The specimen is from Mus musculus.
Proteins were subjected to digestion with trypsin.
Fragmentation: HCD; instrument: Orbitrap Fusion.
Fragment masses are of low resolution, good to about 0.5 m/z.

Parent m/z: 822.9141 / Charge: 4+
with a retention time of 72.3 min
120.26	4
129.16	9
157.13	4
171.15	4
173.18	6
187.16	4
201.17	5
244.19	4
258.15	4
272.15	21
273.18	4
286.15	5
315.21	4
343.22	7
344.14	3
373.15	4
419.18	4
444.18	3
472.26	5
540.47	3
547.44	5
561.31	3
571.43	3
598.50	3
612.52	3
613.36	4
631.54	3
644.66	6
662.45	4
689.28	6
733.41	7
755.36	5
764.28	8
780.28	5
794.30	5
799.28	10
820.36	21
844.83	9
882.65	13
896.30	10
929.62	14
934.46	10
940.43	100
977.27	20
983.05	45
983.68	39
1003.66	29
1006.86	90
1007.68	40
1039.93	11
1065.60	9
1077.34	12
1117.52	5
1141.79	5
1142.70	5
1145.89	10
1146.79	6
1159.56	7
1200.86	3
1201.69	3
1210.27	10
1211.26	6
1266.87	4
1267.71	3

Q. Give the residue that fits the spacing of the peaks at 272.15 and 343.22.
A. For a gap of 71.07, the match is alanine (A), with residue mass 71.04.

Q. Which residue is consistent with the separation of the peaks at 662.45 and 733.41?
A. Gap 70.96: alanine (A), residue mass 71.04.

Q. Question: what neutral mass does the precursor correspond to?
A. 3287.627 Da, which is the difference m/z − 1.00728 multiplied by 4.

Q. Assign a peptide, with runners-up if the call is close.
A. GDVAEGDLIEHFSQFGAVEKAEIIADKQSGK
Assignment confidence: confident
Not ruled out: none in contention

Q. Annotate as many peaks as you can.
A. y4 = 419.18, y5 = 547.44, y6 = 662.45, y7 = 733.41, y11 = 1159.56, y17(2+) = 896.30, y19(2+) = 1003.66, y20(2+) = 1077.34, y21(2+) = 1145.89, y22(2+) = 1210.27, y23(2+) = 1266.87, y23(3+) = 844.83, y24(3+) = 882.65, y27(3+) = 983.05, y28(3+) = 1006.86, y29(3+) = 1039.93, b2 = 173.18, b3 = 272.15, b4 = 343.22, b5 = 472.26, b20(2+) = 1065.60, y1-H2O = 129.16, y2-NH3 = 187.16, y11-NH3 = 1142.70, a3 = 244.19, F immonium = 120.26

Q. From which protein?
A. Heterogeneous nuclear ribonucleoprotein A0 (Hnrnpa0, Q9CX86), residues 107 to 137.

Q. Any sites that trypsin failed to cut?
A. The sequence shows 2: after K20 and K27.